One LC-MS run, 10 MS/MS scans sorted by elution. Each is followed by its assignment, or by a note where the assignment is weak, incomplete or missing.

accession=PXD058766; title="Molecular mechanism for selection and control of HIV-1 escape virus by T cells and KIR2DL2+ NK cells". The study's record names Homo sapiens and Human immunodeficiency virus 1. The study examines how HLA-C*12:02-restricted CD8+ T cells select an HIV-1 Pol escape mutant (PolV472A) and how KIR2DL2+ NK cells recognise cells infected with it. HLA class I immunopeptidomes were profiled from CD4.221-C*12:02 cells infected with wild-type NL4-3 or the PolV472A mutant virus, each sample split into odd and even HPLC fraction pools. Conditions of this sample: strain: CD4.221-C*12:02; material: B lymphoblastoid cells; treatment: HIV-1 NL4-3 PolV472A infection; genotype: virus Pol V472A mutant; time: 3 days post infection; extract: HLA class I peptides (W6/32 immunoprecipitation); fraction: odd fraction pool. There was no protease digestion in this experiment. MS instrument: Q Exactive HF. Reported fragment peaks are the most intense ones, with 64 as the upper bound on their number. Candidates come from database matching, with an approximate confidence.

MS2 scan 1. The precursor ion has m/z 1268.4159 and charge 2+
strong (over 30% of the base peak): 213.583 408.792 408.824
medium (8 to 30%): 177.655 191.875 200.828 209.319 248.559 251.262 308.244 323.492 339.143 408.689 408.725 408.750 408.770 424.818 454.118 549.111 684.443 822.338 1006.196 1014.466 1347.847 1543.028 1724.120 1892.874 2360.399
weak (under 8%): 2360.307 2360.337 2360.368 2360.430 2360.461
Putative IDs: unknown

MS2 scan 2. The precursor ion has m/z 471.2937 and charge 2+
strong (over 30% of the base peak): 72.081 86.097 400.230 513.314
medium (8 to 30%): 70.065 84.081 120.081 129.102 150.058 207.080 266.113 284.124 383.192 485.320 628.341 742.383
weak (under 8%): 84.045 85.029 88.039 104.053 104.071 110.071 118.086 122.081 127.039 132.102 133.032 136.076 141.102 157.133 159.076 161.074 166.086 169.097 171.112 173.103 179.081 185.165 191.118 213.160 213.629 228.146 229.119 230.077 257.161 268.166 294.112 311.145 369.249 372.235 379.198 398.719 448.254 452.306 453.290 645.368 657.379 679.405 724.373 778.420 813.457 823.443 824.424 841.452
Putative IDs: unidentified

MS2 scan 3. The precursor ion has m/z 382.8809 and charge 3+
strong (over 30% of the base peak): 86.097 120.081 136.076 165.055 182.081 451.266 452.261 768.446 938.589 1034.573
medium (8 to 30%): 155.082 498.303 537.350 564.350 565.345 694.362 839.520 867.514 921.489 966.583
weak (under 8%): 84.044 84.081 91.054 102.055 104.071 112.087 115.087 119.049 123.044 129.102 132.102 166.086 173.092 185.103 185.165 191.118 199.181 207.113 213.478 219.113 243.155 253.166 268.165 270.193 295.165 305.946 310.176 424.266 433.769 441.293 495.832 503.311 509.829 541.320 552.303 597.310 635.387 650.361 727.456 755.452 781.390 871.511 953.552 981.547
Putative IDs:
#1 RIRDTLPEF	50%
What each peak is:
84.04  imm E-18
86.10  imm L/I
102.06  imm E
112.09  imm R-17
120.08  imm F
166.09  y1
253.17  b2-17
270.19  b2
541.32  b4
727.46  a6
755.45  b6
953.55  a8
981.55  b8
Probable second peptide in the scan: LIRDNRVVY (3+, m/z 383.23): y1 182.08, b4 498.30, y5 650.36, b6 768.45, b7 867.51, y7 921.49, b8 966.58, y8 1034.57

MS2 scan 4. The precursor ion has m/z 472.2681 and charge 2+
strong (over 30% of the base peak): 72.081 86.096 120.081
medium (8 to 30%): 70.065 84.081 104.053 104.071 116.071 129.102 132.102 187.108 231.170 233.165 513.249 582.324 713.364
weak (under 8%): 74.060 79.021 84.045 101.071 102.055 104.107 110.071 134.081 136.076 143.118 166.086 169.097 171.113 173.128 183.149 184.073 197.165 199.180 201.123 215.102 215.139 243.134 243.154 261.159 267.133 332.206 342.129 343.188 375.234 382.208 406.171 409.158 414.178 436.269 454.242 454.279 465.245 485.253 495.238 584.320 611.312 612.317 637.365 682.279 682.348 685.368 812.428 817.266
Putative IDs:
#1 TLPAAQMVI	40%
What each peak is:
70.07  imm P
72.08  imm V
74.06  a1
84.05  imm Q-17
86.10  imm L/I
101.07  imm Q
104.05  imm M
132.10  y1
169.10  internal PA
215.14  b2
231.17  y2
582.32  b6
685.37  a7
713.36  b7
812.43  b8

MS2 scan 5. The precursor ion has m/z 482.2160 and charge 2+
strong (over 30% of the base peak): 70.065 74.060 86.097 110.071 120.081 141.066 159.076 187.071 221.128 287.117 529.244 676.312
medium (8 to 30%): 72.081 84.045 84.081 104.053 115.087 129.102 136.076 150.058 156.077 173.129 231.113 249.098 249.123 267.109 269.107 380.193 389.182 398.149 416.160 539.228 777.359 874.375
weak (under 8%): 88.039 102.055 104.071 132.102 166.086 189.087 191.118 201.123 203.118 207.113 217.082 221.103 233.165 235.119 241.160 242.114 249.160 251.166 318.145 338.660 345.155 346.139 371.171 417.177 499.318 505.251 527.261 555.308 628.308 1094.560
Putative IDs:
#1 ADTFLEHM	98%
What each peak is:
74.06  imm T
84.05  imm E-18
86.10  imm L/I
88.04  imm D
102.06  imm E
104.05  imm M
110.07  imm H
120.08  imm F
150.06  y1
159.08  a2
187.07  b2
189.09  internal DT-28
217.08  internal DT
221.13  internal TF-28
231.11  internal TF-18
249.10  internal EH-18
249.12  internal TF
267.11  internal EH
269.11  y2-18
287.12  y2
338.66  y5^2
380.19  internal LEH
389.18  y6^2
398.15  y3-18
416.16  y3
417.18  b4-18
527.26  internal FLEH
529.24  y4
676.31  y5
777.36  y6
874.38  y7-18

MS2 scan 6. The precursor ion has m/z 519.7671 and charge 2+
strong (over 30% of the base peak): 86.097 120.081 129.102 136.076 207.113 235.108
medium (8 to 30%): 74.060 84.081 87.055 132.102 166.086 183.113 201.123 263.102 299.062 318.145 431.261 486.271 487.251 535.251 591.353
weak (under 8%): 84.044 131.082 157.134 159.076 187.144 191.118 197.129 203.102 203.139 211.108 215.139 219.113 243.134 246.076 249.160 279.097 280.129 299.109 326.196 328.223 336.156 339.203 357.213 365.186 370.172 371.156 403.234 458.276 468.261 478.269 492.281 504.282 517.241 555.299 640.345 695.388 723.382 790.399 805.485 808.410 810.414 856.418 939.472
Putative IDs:
#1 EVKFPGTNF	95%
What each peak is:
74.06  imm T
84.04  imm E-18
84.08  imm K-17
87.06  imm N
120.08  imm F
166.09  y1
201.12  a2
211.11  b2-18
263.10  y2-17
280.13  y2
339.20  b3-18
357.21  b3
370.17  internal PGTN
486.27  b4-18
487.25  b4-17
504.28  b4
517.24  y5-18
535.25  y5
640.35  b6-18
810.41  y7
856.42  b8-17
Probable second peptide in the scan: YATIILSKM (2+, m/z 520.30): b2 235.11, b3 336.16, y3 365.19, y4 478.27, y5 591.35, y7 805.49

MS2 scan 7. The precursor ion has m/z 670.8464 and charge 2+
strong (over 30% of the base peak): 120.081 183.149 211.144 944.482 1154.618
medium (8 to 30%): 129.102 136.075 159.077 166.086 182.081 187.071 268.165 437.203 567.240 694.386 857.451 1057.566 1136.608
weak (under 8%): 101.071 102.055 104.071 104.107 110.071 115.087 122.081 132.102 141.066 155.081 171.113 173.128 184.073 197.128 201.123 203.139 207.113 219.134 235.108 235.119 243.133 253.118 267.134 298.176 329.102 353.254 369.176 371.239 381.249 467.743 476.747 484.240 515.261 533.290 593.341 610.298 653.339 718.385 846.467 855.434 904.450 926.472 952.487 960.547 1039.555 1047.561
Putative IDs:
#1 GEPLSYTRFSLA	99%
What each peak is:
102.06  imm E
120.08  imm F
136.08  imm Y
159.08  a2
173.13  internal LS-28
183.15  internal PL-28
187.07  b2
201.12  internal LS
203.14  y2
207.11  internal FS-28
211.14  internal PL
235.11  internal FS
298.18  internal PLS
484.24  b5
593.34  y5
694.39  y6
718.39  internal PLSYTR
857.45  y7
904.45  b8
926.47  y8-18
944.48  y8
1039.56  y9-18
1057.57  y9
1136.61  y10-18
1154.62  y10

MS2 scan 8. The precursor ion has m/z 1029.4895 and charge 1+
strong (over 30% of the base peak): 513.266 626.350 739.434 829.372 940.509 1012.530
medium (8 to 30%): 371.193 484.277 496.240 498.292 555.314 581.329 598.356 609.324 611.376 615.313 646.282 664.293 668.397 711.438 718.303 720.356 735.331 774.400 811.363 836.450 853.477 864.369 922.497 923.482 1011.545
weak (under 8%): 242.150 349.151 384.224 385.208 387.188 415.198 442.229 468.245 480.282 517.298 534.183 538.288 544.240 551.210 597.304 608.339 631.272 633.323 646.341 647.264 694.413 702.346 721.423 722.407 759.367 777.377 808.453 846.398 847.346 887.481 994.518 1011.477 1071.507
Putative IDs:
#1 SLPTSFSGSF	95%
What each peak is:
468.25  b5-18
544.24  y5
615.31  b6-18
631.27  y6
633.32  b6
702.35  b7-18
720.36  b7
759.37  b8-18
777.38  b8
811.36  y8-18
829.37  y8
846.40  b9-18
1011.48  parent-18
Probable second peptide in the scan: AAIQELLNSA (1+, m/z 1029.56): b4 384.22, b5 513.27, y5 517.30, b6 626.35, y6 646.34, b7 739.43, y7 774.40, b8 853.48, y8 887.48, b9 940.51

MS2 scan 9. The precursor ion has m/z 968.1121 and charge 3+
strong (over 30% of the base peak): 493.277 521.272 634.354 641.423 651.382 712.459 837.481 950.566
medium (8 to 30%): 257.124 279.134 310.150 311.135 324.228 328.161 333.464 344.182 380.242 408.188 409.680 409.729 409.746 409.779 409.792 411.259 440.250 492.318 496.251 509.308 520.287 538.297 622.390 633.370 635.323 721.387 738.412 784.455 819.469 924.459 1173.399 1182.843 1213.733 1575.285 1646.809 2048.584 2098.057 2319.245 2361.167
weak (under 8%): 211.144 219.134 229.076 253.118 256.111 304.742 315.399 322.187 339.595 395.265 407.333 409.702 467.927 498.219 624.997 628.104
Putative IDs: no reliable match

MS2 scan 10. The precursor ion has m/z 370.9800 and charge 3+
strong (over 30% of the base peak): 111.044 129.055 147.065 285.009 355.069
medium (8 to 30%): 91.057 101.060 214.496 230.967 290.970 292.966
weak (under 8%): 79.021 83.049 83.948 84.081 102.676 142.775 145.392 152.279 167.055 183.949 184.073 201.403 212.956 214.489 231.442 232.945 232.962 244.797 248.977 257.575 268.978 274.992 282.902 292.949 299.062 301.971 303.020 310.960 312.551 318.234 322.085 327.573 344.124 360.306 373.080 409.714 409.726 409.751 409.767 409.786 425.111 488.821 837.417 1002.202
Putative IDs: no confident match